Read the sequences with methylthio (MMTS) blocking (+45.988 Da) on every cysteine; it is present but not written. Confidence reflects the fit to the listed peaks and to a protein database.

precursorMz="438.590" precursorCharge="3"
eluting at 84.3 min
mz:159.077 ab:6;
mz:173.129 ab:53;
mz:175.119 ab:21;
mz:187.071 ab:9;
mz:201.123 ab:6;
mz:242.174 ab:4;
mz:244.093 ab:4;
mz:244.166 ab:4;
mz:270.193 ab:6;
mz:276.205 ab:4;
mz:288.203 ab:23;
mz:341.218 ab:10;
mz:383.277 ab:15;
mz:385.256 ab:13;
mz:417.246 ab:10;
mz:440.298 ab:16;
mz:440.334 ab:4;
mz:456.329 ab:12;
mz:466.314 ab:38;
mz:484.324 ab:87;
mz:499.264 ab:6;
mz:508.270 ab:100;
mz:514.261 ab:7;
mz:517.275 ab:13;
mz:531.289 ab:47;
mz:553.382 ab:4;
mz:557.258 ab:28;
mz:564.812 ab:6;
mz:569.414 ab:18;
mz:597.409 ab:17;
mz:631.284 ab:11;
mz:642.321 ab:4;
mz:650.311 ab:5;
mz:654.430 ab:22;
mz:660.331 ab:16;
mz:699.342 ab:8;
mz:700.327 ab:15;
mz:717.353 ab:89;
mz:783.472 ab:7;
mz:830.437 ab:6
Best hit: RLLTIGENELR (high, 99%)
Theoretical neutral mass: 1312.7463 Da
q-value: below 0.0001
Source protein: Kinesin-like protein KIF20B (Kif20b, Q80WE4)
Species: Mus musculus
Order not fixed by the main ion series: R1-L2
Ion assignments:
m/z 175.119: y_1 +R
m/z 288.203: y_2 +L
m/z 417.246: y_3 +E
m/z 531.289: y_4 +N
m/z 660.331: y_5 +E
m/z 717.353: y_6 +G
m/z 830.437: y_7 +I
m/z 270.193: b_2 +RL
m/z 383.277: b_3 +L
m/z 484.324: b_4 +T
m/z 597.409: b_5 +I
m/z 654.430: b_6 +G
m/z 783.472: b_7 +E
m/z 514.261: y_4-NH3
m/z 642.321: y_5-H2O
m/z 699.342: y_6-H2O
m/z 700.327: y_6-NH3
m/z 466.314: b_4-H2O
m/z 456.329: a_4
m/z 569.414: a_5
m/z 159.077: internal-GE-CO
m/z 187.071: internal-GE
m/z 244.093: internal-EN

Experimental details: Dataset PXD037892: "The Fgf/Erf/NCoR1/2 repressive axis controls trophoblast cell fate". Species sampled: Mus musculus. The sample: strain: TSGFP trophoblast stem cell line; material: trophoblast stem cells; genotype: Tbl1x-3xFlag overexpression; treatment: PD0325901; dose: 3 µM; extract: anti-FLAG co-immunoprecipitation of nuclear extract, on-bead digest; method: Orbitrap Fusion Lumos. The protease here was trypsin. Acquired with HCD fragmentation.